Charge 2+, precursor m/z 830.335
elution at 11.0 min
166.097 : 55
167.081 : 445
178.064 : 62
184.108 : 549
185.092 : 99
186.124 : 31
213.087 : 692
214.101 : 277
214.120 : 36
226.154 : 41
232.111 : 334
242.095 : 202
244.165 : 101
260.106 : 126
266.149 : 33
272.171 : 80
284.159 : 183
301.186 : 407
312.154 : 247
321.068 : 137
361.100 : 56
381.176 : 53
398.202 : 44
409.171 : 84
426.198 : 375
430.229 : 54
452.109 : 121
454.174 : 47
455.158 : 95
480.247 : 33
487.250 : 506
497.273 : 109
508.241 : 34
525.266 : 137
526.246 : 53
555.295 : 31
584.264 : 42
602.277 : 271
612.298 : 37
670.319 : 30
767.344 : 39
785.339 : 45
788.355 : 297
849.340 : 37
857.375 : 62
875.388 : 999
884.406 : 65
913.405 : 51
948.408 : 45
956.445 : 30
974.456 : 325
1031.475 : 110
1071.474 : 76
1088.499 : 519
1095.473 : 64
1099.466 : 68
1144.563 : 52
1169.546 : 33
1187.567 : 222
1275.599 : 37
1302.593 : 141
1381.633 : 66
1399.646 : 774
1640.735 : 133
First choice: C[+57.0215]C[+57.0215]MLFVDDM[+15.9949]AEPR (probable)
Formula: C67H106N18O23S4
Theoretical neutral mass: 1658.6561 Da
Explained intensity: 8%
Bond coverage: 6 of 12
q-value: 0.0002
Stretches of unproven order: D7-E11, P12-R13
Explained peaks:
mz,ion
272.171,y2 +PR
849.340,y7
948.408,y8 +V
1095.473,y9 +F
321.068,b2 +C[+57.0215]C[+57.0215]
452.109,b3 +M
670.319,y6-CH4SO
785.339,y7-CH4SO
884.406,y8-CH4SO
1031.475,y9-CH4SO
1144.563,y10-CH4SO
1275.599,y11-CH4SO

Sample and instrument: The data also served to build spectral libraries for DIA and PRM assays of SARS-CoV-2 proteins. The peptides result from digestion with trypsin. The peptides were measured on Orbitrap Fusion Lumos.